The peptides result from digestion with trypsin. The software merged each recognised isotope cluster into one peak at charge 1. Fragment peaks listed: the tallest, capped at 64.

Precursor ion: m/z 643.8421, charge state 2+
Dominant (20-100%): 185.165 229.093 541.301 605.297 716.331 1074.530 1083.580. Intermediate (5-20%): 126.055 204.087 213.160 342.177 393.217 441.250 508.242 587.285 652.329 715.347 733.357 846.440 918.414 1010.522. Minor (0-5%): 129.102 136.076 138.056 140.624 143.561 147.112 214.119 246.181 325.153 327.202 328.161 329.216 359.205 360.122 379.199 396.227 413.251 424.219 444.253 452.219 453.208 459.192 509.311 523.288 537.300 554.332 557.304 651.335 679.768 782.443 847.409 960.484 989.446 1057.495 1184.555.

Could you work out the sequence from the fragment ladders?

Precursor m/z 643.8421 at 2+ works out to 1285.670 Da neutral mass.

y series | from C-terminus | start H2O + H+ (19.018):
y1 147.112: +128.094 = K
y2 246.181: +99.069 = V
y3 393.217: +147.036 = M(+15.99)
y4 508.242: +115.025 = a mass that would fit D
y5 605.297: +97.055 = P
y6 733.357: +128.060 = Q
y7 846.440: +113.083 = L/I
y8 960.484: +114.044 = N
y9 1074.530: +114.046 = N
Gap from the last y ion to MH+: 212.15 = a gap that could be L/I + V

In the b series, reading runs from the N-terminus and begins at a proton (1.007):
b2 213.160: +212.153 = a gap that could be L/I + V
b3 327.202: +114.042 = N
b4 441.250: +114.048 = N
b5 554.332: +113.082 = L/I

Reading, N- to C-terminus: {212.153}NNLQP{115.025}M[Oxidation]VK (unresolved stretches are given as masses). L is written for L/I.

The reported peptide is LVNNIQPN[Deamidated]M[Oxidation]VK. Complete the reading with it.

Gap 212.153 -> LV (212.152)
Gap 115.025 -> N[Deamidated] (115.027)
Total: 1285.670 Da calculated, 1285.670 Da from the precursor.

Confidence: high, 99%
Peak identities: {"605.297": "y5", "185.165": "a2", "716.331": "y6-NH3", "541.301": "y5-CH4SO", "1074.530": "y9", "229.093": "internal NN", "342.177": "internal NNI", "441.250": "b4", "213.160": "b2", "846.440": "y7", "733.357": "y6", "1010.522": "y9-CH4SO", "508.242": "y4", "393.217": "y3", "459.192": "internal PN[Deamidated]M[Oxidation]V", "554.332": "b5", "424.219": "b4-NH3", "327.202": "b3", "960.484": "y8", "1057.495": "y9-NH3", "214.119": "internal VN", "360.122": "internal PN[Deamidated]M[Oxidation]", "413.251": "a4", "328.161": "internal VNN", "782.443": "y7-CH4SO", "147.112": "y1", "246.181": "y2", "129.102": "y1-H2O", "537.300": "b5-NH3"}